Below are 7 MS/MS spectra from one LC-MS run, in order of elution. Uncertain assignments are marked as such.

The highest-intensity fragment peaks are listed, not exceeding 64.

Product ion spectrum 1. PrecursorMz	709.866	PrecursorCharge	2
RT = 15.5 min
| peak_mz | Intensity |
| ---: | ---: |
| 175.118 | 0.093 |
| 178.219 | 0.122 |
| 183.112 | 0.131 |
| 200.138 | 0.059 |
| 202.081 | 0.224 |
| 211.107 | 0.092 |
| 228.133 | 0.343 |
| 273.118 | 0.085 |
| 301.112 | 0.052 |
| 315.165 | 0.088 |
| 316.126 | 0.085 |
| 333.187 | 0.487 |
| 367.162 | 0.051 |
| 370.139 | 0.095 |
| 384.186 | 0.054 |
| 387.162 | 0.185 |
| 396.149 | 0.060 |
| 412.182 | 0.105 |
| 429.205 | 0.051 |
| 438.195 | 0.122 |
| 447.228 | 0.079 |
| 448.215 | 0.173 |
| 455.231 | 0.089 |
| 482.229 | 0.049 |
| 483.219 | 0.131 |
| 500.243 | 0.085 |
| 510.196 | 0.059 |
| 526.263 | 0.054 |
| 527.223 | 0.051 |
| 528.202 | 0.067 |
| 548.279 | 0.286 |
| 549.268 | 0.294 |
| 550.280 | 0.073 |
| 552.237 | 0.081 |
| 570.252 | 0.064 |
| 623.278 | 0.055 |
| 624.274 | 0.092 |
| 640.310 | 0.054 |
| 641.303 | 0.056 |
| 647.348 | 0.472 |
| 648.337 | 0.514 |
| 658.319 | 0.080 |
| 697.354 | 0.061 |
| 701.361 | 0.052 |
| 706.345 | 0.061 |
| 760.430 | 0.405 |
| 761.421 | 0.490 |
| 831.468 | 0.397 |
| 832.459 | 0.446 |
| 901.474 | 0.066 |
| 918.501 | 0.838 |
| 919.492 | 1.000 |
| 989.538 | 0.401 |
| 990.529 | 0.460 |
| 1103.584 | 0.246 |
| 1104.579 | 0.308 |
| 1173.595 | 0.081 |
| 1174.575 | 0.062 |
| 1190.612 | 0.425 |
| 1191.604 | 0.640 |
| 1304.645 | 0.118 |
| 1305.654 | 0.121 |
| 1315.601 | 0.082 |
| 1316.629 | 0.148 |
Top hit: INSNASAIVTN[Deamidated]SAR
Assignment confidence: 98%
Cleavages seen: 13 of 13
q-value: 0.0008
Observed mass: 1417.717 Da
Fragment assignments: y9+ at 919.492 | y12+ at 1191.604 | y6+ at 648.337 | y7+ at 761.421 | y3+ at 333.187 | y10+ at 990.529 | y8+ at 832.459 | b2+ at 228.133 | y11+ at 1104.579 | y5+ at 549.268 | internal-NSNA at 387.162 | y4+ at 448.215 | b5-NH3+ at 483.219 | y13+ at 1305.654 | b4-NH3+ at 412.182 | y1+ at 175.118 | b2-NH3+ at 211.107 | b3+ at 315.165 | b5+ at 500.243 | internal-NSN at 316.126 | b12+ at 1173.595 | b7+ at 658.319 | y9-H2O+ at 901.474 | b6-NH3+ at 570.252 | y12-NH3+ at 1174.575 | a2+ at 200.138 | b7-NH3+ at 641.303 | b7-H2O+ at 640.310 | precursor-NH3++ at 701.361 | b4+ at 429.205 | b5-H2O+ at 482.229

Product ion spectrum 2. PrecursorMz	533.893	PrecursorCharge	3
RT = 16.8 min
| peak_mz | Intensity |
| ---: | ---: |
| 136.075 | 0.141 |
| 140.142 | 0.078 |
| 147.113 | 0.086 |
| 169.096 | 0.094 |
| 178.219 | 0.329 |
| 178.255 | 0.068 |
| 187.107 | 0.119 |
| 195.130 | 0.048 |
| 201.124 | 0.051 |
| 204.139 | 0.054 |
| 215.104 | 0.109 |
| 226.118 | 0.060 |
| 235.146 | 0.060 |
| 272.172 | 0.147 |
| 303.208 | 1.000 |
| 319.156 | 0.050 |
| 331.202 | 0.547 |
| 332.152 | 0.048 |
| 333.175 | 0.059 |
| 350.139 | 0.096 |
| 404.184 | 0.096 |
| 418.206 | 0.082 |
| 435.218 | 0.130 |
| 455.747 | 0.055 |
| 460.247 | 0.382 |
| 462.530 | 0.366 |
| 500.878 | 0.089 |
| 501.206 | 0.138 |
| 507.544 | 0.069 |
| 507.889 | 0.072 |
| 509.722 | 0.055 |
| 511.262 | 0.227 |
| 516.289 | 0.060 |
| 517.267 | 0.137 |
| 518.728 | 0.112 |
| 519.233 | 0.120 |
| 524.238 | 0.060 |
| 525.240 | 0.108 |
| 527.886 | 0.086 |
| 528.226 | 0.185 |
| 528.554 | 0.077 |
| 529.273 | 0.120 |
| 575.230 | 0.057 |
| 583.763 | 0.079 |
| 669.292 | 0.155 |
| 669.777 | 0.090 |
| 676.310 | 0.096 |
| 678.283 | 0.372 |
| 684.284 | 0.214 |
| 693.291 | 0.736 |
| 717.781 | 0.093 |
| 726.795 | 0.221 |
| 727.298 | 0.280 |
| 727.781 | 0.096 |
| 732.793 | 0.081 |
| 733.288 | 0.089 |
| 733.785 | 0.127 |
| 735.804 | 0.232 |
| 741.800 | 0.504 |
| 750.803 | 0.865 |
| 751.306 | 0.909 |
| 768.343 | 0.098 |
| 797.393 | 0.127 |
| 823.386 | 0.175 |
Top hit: unknown
Observed mass: 1598.657 Da

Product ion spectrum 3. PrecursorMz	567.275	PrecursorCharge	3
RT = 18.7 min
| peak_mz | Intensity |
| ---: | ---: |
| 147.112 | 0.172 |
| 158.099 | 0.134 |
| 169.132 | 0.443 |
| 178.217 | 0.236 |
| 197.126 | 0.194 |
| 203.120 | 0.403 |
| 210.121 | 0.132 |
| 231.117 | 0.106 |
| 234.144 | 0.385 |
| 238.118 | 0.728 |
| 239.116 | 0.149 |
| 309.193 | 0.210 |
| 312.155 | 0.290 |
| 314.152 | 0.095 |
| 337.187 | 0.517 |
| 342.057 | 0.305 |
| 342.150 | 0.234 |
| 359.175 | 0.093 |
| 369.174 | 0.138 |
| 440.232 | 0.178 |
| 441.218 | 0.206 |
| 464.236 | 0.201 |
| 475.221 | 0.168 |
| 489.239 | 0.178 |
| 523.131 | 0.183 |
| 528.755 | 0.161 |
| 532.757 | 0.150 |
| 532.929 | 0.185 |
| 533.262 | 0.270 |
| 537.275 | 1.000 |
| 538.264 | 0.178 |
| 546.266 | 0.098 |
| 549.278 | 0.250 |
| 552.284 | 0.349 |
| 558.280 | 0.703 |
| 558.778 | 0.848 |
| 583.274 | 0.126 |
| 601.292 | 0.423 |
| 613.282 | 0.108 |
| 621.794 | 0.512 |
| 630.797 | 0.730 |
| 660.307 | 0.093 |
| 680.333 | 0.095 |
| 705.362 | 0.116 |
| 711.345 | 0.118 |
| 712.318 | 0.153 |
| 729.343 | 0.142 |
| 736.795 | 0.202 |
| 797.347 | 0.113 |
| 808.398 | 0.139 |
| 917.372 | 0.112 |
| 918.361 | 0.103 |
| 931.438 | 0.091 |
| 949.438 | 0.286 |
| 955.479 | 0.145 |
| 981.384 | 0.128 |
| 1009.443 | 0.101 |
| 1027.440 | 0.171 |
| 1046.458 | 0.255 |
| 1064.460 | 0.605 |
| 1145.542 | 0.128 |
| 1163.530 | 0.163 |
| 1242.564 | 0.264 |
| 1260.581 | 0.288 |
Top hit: unidentified
Observed mass: 1698.803 Da

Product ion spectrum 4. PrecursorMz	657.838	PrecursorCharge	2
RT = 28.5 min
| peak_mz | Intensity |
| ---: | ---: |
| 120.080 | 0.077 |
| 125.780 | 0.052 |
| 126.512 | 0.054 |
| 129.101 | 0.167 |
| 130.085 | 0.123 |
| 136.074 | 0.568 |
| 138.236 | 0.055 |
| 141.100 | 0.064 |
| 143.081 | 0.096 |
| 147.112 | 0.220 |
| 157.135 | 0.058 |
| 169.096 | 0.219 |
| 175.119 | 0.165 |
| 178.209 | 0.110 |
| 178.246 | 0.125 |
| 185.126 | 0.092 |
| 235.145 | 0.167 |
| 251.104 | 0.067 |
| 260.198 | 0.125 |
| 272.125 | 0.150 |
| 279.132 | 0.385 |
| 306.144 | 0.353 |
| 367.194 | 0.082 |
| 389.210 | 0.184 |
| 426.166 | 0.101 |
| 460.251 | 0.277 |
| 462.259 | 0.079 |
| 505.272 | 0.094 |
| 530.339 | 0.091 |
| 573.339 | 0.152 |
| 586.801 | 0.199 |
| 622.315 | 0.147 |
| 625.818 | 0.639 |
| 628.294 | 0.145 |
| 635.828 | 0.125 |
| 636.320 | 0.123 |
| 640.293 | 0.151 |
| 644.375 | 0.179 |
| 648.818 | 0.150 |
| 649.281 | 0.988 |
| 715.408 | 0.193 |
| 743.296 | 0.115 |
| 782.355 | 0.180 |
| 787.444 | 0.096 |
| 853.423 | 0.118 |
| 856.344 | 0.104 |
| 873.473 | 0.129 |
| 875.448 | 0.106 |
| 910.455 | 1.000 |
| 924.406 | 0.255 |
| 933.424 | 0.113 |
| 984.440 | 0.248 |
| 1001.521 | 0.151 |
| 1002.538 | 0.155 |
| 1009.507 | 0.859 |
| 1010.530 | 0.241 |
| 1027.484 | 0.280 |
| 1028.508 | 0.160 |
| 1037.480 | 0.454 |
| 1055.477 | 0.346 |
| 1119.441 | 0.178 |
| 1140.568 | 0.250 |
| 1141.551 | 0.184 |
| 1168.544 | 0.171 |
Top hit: AAYVGGSDLQALK + a sodium ion in place of a proton (+21.982 Da) (site open)
Assignment confidence: 90%
Observed mass: 1313.661 Da
Fragment assignments: y9+ at 910.455 | imm(Y) at 136.074 | b11-H2O+ at 1037.480 | b3+ at 306.144 | b11+ at 1055.477 | a11+ at 1027.484 | a12+ at 1140.568 | b10+ at 984.440 | y1+ at 147.112 | y11++ at 586.801 | b12+ at 1168.544 | y1-H2O+ at 129.101 | y12++ at 622.315 | y2+ at 260.198 | y1-NH3+ at 130.085 | y8+ at 853.423 | b8+ at 743.296 | b2+ at 143.081 | y10++ at 505.272

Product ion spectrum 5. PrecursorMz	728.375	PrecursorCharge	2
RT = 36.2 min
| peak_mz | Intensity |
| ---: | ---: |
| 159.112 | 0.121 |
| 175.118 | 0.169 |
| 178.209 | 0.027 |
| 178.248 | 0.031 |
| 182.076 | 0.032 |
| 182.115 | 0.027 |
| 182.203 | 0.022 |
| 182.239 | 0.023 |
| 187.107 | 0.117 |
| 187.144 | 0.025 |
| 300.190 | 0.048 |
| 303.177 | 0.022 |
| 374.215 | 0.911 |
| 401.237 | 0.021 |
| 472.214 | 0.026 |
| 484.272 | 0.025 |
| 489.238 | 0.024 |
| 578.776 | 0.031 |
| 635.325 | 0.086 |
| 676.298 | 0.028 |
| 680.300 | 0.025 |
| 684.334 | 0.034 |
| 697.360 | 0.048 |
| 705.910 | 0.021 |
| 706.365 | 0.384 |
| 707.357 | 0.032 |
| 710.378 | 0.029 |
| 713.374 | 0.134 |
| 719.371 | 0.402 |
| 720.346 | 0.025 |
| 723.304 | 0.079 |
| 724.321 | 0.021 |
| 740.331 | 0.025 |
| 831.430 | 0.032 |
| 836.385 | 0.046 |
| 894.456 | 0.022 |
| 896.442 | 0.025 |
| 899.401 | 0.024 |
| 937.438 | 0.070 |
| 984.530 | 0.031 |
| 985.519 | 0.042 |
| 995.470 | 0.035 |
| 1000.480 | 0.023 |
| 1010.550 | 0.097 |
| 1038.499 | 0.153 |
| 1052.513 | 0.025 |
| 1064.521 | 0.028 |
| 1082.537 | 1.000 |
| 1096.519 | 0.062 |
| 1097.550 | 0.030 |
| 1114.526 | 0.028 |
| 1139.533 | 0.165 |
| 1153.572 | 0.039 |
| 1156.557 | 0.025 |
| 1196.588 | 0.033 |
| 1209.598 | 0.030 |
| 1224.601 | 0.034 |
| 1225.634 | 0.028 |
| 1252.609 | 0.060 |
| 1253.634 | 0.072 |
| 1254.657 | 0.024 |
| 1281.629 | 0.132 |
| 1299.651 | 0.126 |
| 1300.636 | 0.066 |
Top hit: SVITTTISAADAAGR plus a sodium ion in place of a proton (+21.982 Da), site not determined
Assignment confidence: 90%
Observed mass: 1454.735 Da
Fragment assignments: b11+ at 1082.537 | y4+ at 374.215 | precursor-H2O++ at 719.371 | y1+ at 175.118 | y12-NH3+ at 1139.533 | y11-NH3+ at 1038.499 | b14+ at 1281.629 | a2+ at 159.112 | b2+ at 187.107 | y13++ at 635.325 | y8-NH3+ at 723.304 | a14+ at 1253.634 | y10-NH3+ at 937.438 | y13-NH3+ at 1252.609 | b3+ at 300.190 | y9-NH3+ at 836.385 | b12+ at 1153.572 | b13+ at 1224.601 | y12++ at 578.776 | b11-H2O+ at 1064.521 | b5-H2O+ at 484.272 | y8+ at 740.331 | y12+ at 1156.557 | y3+ at 303.177 | b4+ at 401.237

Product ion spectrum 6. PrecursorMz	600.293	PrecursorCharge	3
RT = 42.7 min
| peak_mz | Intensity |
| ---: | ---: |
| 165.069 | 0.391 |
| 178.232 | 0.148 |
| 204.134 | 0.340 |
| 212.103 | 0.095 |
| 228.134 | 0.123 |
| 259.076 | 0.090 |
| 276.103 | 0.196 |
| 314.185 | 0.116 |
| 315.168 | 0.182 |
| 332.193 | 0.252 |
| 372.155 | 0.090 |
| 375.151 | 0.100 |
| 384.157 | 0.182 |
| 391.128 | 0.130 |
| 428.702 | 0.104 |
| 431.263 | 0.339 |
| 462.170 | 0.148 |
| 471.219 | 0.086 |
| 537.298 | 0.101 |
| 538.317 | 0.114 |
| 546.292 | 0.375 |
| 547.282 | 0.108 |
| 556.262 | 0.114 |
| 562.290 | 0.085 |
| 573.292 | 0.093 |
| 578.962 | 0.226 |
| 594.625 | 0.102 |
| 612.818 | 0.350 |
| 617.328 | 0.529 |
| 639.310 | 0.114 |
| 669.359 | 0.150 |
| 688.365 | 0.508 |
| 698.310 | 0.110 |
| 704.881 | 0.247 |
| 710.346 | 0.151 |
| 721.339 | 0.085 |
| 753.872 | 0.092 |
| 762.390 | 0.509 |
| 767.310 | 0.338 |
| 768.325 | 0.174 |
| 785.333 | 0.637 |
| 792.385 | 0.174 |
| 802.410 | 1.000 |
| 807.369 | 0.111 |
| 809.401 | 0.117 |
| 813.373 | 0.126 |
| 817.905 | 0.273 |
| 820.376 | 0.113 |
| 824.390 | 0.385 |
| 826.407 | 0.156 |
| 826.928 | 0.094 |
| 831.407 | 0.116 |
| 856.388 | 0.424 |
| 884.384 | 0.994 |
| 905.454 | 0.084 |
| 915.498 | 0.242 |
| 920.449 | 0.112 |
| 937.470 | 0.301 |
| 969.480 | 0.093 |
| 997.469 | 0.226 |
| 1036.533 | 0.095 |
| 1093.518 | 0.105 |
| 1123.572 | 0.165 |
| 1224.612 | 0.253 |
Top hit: not identified
Observed mass: 1797.857 Da

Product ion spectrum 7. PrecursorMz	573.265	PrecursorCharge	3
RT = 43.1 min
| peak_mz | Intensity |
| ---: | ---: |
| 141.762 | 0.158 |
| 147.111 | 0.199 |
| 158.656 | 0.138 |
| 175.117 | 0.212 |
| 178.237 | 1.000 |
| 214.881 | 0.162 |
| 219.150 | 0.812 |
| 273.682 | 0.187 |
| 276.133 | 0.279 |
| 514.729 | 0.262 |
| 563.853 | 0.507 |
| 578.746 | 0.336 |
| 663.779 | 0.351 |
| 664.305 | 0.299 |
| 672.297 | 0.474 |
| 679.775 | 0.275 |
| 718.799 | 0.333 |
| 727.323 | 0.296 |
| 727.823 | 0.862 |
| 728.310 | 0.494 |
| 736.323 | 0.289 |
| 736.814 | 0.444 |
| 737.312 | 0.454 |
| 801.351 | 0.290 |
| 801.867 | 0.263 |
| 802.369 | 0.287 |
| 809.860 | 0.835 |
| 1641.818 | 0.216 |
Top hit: VFQVTDGEIEMAVNK, carrying a calcium ion in place of two protons (+37.947 Da) at an undetermined site
Assignment confidence: 40%
Close rivals: other (confidence 60%)
Observed mass: 1716.773 Da
Fragment assignments: y13-NH3++ at 727.823 | y14++ at 809.860 | a2+ at 219.150 | y12++ at 672.297 | y12-NH3++ at 663.779 | y13-H2O++ at 727.323 | y14-NH3++ at 801.351 | y13++ at 736.323 | internal-FQ at 276.133 | y9++ at 514.729 | y1+ at 147.111

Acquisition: The sample originates from Pyropia haitanensis. Recorded for this sample: material: thalli; treatment: desiccation to 5% relative water content. Enzyme used for proteolysis: trypsin. These are HCD spectra acquired on Orbitrap Fusion Lumos.